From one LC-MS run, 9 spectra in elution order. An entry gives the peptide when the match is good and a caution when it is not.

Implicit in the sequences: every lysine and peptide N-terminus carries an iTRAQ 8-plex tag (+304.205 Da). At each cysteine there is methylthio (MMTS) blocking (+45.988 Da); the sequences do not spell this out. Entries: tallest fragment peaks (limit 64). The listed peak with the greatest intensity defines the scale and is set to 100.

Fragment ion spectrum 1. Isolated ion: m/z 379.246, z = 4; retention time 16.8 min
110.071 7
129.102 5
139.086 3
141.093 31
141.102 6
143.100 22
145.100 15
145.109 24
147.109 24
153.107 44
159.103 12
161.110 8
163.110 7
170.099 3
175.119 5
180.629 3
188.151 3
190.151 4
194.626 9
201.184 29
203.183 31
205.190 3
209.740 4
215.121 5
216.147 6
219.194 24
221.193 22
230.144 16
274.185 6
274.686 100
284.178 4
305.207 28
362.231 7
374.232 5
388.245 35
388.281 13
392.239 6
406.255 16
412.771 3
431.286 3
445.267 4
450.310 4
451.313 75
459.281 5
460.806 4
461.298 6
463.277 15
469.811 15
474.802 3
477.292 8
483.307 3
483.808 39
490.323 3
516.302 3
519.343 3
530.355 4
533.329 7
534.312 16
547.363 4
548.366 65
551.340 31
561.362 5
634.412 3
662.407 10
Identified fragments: no assignments
Match: unassigned

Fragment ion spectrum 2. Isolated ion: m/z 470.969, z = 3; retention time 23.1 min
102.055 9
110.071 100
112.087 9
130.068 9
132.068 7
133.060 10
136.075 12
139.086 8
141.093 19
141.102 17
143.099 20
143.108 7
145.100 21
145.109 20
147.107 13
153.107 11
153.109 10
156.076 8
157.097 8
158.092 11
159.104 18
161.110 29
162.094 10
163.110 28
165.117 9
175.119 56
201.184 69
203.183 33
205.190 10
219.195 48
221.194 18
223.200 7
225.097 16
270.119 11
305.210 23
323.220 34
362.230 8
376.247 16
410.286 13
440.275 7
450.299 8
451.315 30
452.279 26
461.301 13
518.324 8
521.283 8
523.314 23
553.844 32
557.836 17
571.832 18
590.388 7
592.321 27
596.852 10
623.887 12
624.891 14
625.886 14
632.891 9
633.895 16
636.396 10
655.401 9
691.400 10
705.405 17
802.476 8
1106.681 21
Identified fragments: 175.119 is y1 +R, 410.286 is y4²⁺ +IVK, 518.324 is y6²⁺ +SE, 376.247 is b1 +A, 592.321 is b3 +SE, 705.405 is b4 +I, 158.092 is y1-NH3, 590.388 is y2-NH3, 102.055 is immonium E, 112.087 is immonium R-NH3, 305.210 is tag ion
Match: ASEIVKR [low]

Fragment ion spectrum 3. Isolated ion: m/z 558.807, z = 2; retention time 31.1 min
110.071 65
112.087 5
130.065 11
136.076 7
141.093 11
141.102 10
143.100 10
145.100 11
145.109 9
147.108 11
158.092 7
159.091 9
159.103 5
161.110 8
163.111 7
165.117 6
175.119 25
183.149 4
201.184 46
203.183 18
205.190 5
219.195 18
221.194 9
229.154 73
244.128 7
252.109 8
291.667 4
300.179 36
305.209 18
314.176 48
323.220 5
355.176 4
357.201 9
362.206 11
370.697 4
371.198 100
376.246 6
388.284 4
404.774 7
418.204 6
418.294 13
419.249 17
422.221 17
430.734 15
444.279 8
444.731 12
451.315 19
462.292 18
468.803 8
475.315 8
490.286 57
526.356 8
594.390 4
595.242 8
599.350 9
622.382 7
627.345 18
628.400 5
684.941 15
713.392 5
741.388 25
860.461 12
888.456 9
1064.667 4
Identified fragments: no assignments
Match: unidentified

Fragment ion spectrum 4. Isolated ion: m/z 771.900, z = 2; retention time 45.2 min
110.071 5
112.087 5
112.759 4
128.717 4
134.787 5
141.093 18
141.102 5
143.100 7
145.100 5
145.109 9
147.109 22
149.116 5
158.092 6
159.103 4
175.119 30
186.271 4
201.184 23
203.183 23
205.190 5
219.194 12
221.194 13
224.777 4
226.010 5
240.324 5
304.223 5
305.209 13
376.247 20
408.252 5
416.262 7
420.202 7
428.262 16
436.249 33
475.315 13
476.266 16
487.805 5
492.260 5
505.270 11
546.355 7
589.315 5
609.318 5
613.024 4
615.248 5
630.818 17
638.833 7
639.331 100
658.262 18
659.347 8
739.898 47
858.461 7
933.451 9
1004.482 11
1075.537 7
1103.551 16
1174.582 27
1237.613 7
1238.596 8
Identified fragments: no assignments
Match: none found

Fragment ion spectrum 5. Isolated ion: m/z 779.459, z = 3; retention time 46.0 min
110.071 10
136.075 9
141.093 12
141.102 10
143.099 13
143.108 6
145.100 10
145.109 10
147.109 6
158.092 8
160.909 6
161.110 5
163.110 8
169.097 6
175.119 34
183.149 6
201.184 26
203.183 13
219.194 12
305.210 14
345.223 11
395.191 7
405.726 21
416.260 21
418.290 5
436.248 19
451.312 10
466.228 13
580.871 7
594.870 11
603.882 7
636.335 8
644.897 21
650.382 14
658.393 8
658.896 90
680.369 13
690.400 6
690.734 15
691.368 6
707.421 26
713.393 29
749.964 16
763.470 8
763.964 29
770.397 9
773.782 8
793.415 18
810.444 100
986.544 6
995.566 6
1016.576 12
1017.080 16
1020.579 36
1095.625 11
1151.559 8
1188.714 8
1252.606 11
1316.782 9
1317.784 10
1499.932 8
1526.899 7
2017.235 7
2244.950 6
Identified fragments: no assignments
Match: unknown

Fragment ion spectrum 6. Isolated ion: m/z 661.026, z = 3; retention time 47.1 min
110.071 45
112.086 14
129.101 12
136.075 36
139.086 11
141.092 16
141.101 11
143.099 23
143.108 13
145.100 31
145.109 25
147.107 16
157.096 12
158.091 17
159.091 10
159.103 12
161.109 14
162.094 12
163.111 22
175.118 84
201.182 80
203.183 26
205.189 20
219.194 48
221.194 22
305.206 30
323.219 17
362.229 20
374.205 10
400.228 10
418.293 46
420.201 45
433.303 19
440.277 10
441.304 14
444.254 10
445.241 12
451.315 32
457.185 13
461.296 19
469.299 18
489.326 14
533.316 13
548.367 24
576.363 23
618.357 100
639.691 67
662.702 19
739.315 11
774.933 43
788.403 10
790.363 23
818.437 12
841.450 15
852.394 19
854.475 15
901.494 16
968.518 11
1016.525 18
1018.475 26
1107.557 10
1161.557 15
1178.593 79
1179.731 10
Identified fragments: no assignments
Match: unidentified

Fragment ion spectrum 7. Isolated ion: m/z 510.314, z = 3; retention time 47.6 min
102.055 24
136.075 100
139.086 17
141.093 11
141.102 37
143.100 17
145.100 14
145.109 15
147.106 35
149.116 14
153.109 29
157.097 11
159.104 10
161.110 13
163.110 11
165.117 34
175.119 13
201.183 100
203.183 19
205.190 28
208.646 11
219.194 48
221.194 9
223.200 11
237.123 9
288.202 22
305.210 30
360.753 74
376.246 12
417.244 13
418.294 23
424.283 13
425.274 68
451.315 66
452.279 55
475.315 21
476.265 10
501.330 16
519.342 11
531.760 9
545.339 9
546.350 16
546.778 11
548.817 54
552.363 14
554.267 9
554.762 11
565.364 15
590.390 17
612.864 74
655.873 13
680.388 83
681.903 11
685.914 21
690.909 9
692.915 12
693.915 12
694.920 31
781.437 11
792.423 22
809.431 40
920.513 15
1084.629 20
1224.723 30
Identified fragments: 451.315 is y1 +K, 360.753 is y3²⁺ +LR, 425.274 is y4²⁺ +E, 452.279 is b1 +F, 565.364 is b2 +L, 680.388 is b3 +D, 809.431 is b4 +E, 590.390 is y2-NH3, 424.283 is a1, 781.437 is a4, 102.055 is immonium E, 305.210 is tag ion
Match: FLDELRK [moderate]

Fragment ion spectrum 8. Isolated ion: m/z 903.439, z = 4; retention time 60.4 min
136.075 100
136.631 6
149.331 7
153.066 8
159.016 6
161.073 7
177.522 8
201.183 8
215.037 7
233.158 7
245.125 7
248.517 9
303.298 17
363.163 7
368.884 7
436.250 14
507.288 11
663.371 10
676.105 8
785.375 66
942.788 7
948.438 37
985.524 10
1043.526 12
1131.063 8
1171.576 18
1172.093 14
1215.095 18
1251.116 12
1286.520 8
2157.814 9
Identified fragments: 985.524 is y13²⁺, 1171.576 is y17²⁺, 1215.095 is y18²⁺ +S, 942.788 is y21³⁺ +YYA, 436.250 is b1 +M, 507.288 is b2 +A, 785.375 is b4 +YD, 948.438 is b5 +Y, 245.125 is y2-NH3, 136.075 is immonium Y
Match: MAYDYYASGAEDEWTLKENREAFSR [high]
Share of listed intensity explained: 61%

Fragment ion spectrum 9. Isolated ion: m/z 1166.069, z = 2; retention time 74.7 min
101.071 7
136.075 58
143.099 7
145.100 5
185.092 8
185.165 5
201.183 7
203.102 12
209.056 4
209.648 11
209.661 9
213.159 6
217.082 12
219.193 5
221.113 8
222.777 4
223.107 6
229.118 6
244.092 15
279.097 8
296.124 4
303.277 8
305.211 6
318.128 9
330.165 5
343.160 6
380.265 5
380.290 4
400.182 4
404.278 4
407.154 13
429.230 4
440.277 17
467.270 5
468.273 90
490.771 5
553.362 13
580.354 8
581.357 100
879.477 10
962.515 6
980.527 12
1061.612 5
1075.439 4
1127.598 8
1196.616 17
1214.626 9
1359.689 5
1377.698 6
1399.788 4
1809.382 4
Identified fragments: no assignments
Match: none found

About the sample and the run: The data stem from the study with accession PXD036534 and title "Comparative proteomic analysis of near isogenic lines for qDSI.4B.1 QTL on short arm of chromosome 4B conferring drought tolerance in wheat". The material is from Triticum aestivum. The sample: strain: near-isogenic line pair qDSI.4B.1-8; material: flag leaf; time: 7 days after anthesis; fraction: 8. Digestion was done with trypsin. Instrument of acquisition: Q Exactive HF.